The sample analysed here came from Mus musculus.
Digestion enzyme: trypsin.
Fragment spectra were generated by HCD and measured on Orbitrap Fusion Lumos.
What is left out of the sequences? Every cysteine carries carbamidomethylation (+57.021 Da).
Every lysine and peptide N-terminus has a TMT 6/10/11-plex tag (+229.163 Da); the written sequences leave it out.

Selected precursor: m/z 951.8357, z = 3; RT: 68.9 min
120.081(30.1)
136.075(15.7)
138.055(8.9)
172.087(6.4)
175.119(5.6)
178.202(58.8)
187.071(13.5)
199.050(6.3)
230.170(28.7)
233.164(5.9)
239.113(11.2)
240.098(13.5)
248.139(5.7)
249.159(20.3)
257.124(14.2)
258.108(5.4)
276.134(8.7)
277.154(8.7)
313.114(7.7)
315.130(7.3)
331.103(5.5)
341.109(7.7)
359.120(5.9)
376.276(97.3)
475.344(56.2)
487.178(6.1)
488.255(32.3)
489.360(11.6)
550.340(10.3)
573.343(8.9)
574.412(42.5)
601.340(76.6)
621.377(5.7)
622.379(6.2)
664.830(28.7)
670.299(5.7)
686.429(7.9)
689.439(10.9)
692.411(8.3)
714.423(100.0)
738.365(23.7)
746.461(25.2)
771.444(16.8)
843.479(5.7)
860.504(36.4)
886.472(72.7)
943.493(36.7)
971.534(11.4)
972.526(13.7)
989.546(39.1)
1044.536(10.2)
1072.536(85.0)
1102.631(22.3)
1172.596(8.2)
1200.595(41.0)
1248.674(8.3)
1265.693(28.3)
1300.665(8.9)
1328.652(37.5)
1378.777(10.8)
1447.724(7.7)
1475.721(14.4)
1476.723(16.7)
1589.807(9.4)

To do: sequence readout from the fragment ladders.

At charge 3+, a precursor m/z of 951.8357 gives a neutral mass of 2852.485 Da.

Beginning at water plus a proton (19.018), read the y ions from the C-terminus:
y1 376.276: +357.258 = K(+229.16)
y2 475.344: +99.068 = V
y3 574.412: +99.068 = V
y4 689.439: +115.027 = D
y5 746.461: +57.022 = G
y6 860.504: +114.043 = N
y7 989.546: +129.042 = E
y8 1102.631: +113.085 = L/I
y9 1265.693: +163.062 = Y
y10 1378.777: +113.084 = L/I
Whole peptide (MH+) minus the last y ion: 1474.72 = unidentified residues

The b-ion series, read from the N-terminus, with a start of 1.007 (one proton):
b2 488.255: +487.248 = perhaps E + E, after taking off the terminal +229.16
b3 601.340: +113.085 = L/I
b4 714.423: +113.083 = L/I
b5 771.444: +57.021 = G
b6 886.472: +115.028 = perhaps D
b7 943.493: +57.021 = G
b8 1072.536: +129.043 = E
b9 1200.595: +128.059 = Q
b10 1328.652: +128.057 = Q
b11 1475.721: +147.069 = F

That gives <gap 487.248>LLG<gap 115.028>GEQQFLYLENGDVVK; these steps do not settle the rest. L stands for leucine or isoleucine, which have the same mass.

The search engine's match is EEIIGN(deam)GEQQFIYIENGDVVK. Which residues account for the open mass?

(tmt)-EE accounts for the 487.248 gap (calc. 487.248).
N(deam) accounts for the 115.028 gap (calc. 115.027).
Peptide mass: 2852.485 Da (calculated).

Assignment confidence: 99%
Peak labels:
120.081: imm F
136.075: imm Y
187.071: internal GE
230.170: tag ion
240.098: internal EQ-H2O
248.139: internal QF-CO
249.159: internal IY-CO
257.124: internal QQ
258.108: internal EQ
276.134: internal QF
277.154: internal IY
315.130: internal GEQ
359.120: internal GN(deam)GE
376.276: y1
475.344: y2
488.255: b2
573.343: a3
574.412: y3
601.340: b3
686.429: a4
689.439: y4
714.423: b4
746.461: y5
771.444: b5
843.479: y6-NH3
860.504: y6
886.472: b6
943.493: b7
971.534: y7-H2O
972.526: y7-NH3
989.546: y7
1044.536: a8
1072.536: b8
1102.631: y8
1172.596: a9
1200.595: b9
1248.674: y9-NH3
1265.693: y9
1300.665: a10
1328.652: b10
1378.777: y10
1447.724: a11
1475.721: b11
1476.723: b11 isotope